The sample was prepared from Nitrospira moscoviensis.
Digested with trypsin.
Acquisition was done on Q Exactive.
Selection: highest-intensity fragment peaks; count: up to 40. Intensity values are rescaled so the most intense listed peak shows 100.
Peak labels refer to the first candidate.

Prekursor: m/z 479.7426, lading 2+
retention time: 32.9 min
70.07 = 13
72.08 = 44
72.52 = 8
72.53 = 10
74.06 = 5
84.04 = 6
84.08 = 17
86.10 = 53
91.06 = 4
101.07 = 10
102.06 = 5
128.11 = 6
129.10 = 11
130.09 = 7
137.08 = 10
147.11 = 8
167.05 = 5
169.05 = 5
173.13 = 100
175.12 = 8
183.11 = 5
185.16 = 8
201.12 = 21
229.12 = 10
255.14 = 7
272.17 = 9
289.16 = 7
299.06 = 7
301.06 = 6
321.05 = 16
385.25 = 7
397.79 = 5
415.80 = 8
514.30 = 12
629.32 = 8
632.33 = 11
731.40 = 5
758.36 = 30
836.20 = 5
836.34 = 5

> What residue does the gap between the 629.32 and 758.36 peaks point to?
Observed difference: 129.04. Matching residue: glutamate (E). Residue mass: 129.04.

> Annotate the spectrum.
175.12 (y1 +R), 272.17 (y2 +P), 385.25 (y3 +L), 514.30 (y4 +E), 629.32 (y5 +D), 758.36 (y6 +E), 201.12 (b2 +TV), 255.14 (y2-NH3), 183.11 (b2-H2O), 74.06 (a1), 173.13 (a2), 229.12 (VE internal), 70.07 (imm. P), 72.08 (imm. V), 84.04 (imm. E-H2O), 86.10 (imm. L/I), 102.06 (imm. E)

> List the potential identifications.
- TVEDELPR (0.99)

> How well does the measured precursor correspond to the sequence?
Referenced to the computed m/z of 479.7456, the error is -6.3 ppm.

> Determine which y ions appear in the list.
y1, y2, y3, y4, y5 and y6.

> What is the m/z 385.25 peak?
You are looking at y3 at m/z 385.25, which corresponds to the last 3 residues (LPR), charge 1+.